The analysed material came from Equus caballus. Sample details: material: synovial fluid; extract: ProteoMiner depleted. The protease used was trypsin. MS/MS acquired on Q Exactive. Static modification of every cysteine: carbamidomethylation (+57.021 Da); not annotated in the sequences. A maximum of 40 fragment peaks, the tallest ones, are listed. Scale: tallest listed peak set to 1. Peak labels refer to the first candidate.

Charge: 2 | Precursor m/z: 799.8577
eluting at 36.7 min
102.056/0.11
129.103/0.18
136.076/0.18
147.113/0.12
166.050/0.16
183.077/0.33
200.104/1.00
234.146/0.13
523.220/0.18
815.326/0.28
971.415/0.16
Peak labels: immonium E = 102.06, y1-H2O = 129.10, immonium Y = 136.08, y1 = 147.11, b2-NH3 = 183.08, b2 = 200.10, y2 = 234.15, y4 = 523.22, y6 = 815.33, y8 = 971.42
Assignment: AQLEDAGVYECESK
Probability correct: 90%
Monoisotopic mass: 1597.6930 Da
Precursor mass error: +4.9 ppm
Intensity explained: 94%
Precursor neutral mass: 1597.701 Da
Order taken from the database: A1-Q2, L3-A6, G7-V8, Y9-E10, C11-E12